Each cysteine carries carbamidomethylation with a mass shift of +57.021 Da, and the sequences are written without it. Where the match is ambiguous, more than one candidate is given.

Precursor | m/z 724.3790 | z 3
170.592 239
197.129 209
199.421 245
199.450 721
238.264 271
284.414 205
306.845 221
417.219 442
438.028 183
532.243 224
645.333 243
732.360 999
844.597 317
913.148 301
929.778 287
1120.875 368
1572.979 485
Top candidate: KKLEQDINELEVSLDGANR (about even)
Assignments: 417.219 -> y4, 532.243 -> y5, 645.333 -> y6, 732.360 -> y7

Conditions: Organism(s): Schistosoma mansoni. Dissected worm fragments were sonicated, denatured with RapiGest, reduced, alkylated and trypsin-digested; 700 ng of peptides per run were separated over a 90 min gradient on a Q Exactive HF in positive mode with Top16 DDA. The peptides come from proteins digested with trypsin. Acquisition was done on Q Exactive HF.